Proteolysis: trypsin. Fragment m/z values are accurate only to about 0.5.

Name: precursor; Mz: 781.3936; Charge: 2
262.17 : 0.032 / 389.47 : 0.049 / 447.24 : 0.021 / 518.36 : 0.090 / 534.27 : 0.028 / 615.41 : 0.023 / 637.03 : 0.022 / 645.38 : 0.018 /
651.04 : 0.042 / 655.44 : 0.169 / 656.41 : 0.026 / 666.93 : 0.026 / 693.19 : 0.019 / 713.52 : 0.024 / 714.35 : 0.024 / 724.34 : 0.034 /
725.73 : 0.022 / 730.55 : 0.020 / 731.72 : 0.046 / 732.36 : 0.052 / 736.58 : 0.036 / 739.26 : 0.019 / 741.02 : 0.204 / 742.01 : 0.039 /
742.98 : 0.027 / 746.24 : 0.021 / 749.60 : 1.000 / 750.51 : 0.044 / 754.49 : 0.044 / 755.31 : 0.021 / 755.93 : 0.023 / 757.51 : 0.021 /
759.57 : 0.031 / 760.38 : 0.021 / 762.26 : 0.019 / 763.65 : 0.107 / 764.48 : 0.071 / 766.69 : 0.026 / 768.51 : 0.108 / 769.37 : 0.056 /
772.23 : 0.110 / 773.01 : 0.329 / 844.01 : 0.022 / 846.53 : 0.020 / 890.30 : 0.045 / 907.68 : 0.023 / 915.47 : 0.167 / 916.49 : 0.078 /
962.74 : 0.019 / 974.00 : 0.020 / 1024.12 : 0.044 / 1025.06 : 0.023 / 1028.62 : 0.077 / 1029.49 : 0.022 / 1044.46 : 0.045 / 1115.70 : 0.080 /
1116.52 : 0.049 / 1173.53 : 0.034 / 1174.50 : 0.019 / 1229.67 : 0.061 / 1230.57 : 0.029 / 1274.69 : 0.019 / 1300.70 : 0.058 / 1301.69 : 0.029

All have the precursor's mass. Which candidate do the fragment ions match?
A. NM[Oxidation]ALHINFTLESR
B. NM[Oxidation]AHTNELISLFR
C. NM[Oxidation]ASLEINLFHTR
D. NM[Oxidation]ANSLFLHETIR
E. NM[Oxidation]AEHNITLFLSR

Option D.

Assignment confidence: secure, 99%
Peak identities: {"b2": 262.17, "b4": 447.24, "y4": 518.36, "b5": 534.27, "y10²⁺": 615.41, "y11²⁺": 651.04, "y5": 655.44, "y5 M+1": 656.41, "y6": 768.51, "y6 M+1": 769.37, "parent-H2O²⁺": 772.23, "y7": 915.47, "y7 M+1": 916.49, "y8": 1028.62, "y8 M+1": 1029.49, "b9": 1044.46, "y9": 1115.70, "y9 M+1": 1116.52, "b10": 1173.53, "b10 M+1": 1174.50, "y10": 1229.67, "y10 M+1": 1230.57, "b11": 1274.69, "y11": 1300.70, "y11 M+1": 1301.69}